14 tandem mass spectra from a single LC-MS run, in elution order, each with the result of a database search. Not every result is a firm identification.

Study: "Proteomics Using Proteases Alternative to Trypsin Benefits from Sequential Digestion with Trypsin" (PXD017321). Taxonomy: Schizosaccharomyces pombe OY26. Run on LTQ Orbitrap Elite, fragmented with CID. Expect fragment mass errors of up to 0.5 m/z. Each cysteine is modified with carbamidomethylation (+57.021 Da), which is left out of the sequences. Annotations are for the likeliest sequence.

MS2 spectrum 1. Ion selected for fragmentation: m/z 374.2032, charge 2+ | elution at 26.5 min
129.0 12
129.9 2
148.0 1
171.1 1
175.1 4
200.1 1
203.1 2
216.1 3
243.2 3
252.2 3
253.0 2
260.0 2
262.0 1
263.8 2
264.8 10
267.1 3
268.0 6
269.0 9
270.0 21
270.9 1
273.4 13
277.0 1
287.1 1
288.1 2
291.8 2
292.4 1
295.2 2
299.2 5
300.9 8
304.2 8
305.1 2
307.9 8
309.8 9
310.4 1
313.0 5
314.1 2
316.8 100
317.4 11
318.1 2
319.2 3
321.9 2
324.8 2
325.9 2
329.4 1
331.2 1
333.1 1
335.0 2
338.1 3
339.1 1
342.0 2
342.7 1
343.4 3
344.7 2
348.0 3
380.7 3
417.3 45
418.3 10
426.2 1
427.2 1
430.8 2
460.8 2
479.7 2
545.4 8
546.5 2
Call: no peptide assigned
Measured neutral mass: 746.392 Da

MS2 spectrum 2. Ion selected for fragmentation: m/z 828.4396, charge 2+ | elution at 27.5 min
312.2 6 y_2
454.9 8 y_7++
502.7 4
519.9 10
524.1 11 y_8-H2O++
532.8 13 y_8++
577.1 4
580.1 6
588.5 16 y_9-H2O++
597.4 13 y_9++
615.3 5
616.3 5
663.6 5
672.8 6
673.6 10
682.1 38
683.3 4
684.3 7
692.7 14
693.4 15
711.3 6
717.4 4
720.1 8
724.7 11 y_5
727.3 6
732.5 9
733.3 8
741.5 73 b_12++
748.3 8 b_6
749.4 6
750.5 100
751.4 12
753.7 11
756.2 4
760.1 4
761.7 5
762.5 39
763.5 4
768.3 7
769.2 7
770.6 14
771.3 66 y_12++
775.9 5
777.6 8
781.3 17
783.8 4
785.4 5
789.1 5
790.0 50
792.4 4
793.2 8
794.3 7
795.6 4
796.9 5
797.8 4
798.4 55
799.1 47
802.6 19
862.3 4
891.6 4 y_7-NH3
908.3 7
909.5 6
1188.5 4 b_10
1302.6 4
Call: DAFEERPSKKRHR [95%]
Error: -0.3 ppm; Measured neutral mass: 1654.865 Da

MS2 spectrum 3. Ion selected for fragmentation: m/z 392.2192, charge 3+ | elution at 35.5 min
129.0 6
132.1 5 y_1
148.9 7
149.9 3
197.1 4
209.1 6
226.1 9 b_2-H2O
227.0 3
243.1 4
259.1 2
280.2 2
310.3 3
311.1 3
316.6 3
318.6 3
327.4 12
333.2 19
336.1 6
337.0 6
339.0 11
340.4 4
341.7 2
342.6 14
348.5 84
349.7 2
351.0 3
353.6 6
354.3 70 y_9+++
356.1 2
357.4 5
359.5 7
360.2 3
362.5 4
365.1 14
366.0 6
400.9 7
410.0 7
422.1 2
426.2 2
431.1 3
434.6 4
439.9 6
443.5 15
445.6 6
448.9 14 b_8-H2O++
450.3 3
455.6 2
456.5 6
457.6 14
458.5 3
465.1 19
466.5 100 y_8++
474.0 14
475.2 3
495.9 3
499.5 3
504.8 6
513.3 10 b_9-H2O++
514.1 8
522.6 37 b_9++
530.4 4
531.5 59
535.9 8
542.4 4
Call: DKGRLSKEEI [65%]
Measured neutral mass: 1173.636 Da

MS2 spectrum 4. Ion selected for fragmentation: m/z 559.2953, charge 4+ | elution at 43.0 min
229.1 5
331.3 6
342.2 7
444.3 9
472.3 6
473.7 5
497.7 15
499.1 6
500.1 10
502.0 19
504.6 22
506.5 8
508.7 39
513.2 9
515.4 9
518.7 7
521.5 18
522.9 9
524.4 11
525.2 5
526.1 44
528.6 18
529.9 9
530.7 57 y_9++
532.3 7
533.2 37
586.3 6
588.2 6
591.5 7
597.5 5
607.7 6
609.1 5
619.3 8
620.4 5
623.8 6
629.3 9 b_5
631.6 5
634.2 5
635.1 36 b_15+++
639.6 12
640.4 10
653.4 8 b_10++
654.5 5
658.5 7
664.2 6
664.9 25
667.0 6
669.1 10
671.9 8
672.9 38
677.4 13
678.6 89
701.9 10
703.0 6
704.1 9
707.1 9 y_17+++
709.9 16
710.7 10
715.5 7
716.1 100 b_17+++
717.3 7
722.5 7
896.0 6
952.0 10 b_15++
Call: DKKEKMEREMKNKNLELA [90%]
Error: -1.7 ppm; Measured neutral mass: 2233.152 Da

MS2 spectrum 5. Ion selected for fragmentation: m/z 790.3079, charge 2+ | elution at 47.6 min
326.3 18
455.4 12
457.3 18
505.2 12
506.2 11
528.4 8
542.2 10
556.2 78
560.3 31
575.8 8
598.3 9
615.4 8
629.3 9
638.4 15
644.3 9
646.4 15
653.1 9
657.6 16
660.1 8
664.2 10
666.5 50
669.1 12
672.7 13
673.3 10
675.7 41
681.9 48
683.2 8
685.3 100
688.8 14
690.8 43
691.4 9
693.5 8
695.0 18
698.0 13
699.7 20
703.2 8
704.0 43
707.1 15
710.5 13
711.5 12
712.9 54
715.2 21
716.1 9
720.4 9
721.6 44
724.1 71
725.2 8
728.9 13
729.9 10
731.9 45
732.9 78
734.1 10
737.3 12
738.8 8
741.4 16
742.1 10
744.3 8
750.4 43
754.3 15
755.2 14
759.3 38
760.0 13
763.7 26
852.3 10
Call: no reliable match
Measured neutral mass: 1578.601 Da

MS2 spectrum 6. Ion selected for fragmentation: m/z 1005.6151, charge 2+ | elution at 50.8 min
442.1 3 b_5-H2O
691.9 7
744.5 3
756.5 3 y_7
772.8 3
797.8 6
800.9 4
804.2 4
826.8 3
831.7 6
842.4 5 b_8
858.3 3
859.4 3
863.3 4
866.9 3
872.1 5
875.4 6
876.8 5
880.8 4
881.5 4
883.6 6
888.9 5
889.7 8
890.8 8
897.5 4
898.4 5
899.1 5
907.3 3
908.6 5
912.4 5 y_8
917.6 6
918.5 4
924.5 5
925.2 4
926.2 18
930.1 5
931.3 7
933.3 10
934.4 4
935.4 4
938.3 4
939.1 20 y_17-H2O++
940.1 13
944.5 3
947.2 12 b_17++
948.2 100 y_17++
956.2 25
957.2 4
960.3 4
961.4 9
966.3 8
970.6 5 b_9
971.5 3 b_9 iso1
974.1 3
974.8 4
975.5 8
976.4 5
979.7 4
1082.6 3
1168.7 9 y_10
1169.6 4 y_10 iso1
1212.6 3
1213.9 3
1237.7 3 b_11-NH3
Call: DTATAILRKKRKPNSLVV [98%]
Error: +2.3 ppm; Measured neutral mass: 2009.216 Da

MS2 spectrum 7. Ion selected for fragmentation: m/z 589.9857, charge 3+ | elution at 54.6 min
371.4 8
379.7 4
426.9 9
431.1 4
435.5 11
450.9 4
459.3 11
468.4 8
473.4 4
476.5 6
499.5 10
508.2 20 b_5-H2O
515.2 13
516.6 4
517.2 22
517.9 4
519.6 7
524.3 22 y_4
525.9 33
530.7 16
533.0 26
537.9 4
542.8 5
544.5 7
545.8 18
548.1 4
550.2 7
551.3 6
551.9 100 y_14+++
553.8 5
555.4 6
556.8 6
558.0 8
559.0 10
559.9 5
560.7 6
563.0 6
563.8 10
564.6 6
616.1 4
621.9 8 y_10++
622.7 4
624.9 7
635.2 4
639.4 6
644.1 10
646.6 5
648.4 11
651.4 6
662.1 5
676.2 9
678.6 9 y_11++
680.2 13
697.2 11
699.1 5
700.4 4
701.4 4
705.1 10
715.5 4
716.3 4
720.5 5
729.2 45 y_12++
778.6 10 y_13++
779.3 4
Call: DPVTLKYRAVTRTTM[+15.9949] [95%]
Error: +0.2 ppm; Measured neutral mass: 1766.935 Da

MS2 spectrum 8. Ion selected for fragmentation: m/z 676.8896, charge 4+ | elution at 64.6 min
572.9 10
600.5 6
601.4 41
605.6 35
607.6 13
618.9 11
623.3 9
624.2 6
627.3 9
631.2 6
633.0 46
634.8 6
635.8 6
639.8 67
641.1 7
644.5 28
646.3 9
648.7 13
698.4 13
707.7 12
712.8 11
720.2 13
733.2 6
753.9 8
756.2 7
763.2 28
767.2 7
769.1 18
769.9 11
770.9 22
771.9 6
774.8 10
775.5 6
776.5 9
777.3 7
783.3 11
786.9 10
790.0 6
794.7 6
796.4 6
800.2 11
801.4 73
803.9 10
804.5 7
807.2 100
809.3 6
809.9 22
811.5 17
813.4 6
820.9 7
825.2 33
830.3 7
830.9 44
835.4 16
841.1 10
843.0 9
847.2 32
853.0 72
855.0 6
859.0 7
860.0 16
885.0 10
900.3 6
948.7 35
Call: not identified
Measured neutral mass: 2703.529 Da

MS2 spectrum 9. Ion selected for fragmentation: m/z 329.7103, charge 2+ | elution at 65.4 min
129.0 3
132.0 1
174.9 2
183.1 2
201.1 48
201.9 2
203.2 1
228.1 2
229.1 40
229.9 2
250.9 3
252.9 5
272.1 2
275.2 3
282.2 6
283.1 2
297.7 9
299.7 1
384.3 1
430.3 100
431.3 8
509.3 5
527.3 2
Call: no confident match
Measured neutral mass: 657.406 Da

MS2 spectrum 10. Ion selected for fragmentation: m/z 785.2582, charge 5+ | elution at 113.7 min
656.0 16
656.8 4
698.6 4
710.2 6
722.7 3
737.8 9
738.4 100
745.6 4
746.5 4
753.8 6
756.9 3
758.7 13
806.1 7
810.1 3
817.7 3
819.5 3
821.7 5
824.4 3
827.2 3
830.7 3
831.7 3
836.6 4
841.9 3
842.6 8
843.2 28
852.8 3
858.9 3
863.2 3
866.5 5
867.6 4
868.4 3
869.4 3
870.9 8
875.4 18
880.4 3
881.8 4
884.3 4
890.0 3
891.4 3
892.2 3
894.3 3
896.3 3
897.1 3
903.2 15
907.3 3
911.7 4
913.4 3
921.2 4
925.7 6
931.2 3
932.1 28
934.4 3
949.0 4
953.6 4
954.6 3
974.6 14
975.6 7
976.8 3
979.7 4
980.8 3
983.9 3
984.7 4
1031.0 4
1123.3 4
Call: no reliable match
Measured neutral mass: 3921.255 Da

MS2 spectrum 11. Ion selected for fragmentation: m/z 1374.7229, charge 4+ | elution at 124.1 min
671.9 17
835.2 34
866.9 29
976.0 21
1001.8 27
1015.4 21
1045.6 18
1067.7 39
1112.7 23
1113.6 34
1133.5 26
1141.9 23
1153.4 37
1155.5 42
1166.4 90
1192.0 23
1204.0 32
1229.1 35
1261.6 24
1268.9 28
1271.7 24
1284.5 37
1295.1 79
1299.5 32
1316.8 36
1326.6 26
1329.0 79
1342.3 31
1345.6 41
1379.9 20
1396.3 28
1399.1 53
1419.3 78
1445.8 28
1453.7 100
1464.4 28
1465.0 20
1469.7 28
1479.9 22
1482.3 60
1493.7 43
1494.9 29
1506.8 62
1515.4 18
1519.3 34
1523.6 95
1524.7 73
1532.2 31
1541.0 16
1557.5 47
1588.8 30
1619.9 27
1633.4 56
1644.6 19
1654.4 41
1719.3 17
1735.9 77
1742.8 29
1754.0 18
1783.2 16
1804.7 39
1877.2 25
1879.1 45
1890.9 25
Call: none found
Measured neutral mass: 5494.862 Da

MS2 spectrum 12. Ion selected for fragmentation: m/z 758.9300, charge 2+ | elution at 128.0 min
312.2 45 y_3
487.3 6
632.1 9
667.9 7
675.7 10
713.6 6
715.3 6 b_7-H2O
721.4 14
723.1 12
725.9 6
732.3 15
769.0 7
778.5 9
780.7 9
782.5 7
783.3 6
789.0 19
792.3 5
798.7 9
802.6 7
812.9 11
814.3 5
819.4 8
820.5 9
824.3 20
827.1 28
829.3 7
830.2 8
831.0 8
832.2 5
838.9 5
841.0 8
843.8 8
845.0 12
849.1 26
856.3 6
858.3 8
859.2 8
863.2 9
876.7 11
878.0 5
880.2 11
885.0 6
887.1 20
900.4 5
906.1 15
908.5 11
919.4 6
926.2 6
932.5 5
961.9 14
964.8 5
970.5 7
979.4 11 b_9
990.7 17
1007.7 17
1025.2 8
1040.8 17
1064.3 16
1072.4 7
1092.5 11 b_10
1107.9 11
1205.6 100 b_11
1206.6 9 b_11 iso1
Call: DAPAHQLFVLLPPV [70%]
Measured neutral mass: 1515.845 Da

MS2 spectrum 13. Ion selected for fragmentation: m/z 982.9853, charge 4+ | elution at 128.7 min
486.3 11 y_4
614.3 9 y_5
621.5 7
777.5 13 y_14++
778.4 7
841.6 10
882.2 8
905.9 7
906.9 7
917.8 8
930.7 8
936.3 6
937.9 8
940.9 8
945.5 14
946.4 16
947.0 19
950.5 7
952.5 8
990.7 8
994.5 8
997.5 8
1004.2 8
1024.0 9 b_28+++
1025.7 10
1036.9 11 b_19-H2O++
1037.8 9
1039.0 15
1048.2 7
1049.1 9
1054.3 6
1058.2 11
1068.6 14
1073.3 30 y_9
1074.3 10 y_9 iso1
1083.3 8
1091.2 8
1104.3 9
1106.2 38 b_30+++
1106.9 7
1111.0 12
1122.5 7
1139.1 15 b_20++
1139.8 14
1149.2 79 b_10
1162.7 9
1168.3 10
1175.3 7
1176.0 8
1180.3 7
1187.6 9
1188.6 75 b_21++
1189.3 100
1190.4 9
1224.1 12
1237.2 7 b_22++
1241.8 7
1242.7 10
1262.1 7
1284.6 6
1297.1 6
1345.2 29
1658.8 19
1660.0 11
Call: DGYETSRQIVMDAEHALSSWVPSQPAVNFVKPQIE [90%]
Error: +0.5 ppm; Measured neutral mass: 3927.912 Da

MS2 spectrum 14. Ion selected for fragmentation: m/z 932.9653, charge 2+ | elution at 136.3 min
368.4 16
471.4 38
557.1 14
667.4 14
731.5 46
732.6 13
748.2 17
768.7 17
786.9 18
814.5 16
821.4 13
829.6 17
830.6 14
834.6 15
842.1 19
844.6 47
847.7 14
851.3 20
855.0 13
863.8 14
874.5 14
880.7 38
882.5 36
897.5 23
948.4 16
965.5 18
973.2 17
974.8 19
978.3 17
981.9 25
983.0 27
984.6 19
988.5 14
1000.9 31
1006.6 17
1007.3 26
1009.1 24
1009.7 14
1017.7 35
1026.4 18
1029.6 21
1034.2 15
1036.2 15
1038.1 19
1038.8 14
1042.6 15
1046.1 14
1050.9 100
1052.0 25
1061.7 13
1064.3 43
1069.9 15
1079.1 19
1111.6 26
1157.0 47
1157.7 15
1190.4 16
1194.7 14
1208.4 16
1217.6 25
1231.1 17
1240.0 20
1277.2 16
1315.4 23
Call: no reliable match
Measured neutral mass: 1863.916 Da